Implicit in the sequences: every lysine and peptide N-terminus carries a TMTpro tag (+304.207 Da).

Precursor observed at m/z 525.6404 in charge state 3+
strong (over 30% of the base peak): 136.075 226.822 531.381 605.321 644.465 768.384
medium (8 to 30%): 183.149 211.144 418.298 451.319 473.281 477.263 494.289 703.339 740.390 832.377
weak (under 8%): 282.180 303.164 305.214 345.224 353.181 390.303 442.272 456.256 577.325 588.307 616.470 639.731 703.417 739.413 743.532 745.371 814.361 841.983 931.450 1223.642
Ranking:
* LLLVEDDQGLR (confidence 99%)
Mods: only the fixed ones
Elemental formula: C63[13C]7H120N16[15N]2O22
Precursor error: -0.4 ppm
Share of listed intensity explained: 31%
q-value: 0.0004
Precursor neutral mass: 1573.899 Da
Order not fixed by the main ion series: G9-R11
Assigned peaks: b2 (531.38) | b3 (644.47) | y7 (832.38) | b1 (418.30) | y4 (473.28) | y6 (703.34) | y3 (345.22) | intact tag (305.21) | y4-NH3 (456.26) | y5 (588.31) | a1 (390.30) | y7-H2O (814.36) | a3 (616.47) | y8 (931.45) | b4 (743.53)

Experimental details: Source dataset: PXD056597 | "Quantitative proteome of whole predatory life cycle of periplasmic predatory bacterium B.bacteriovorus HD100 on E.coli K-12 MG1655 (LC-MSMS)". Origin (species): Bdellovibrio bacteriovorus HD100. Digest: trypsin. MS instrument: Orbitrap Fusion Lumos.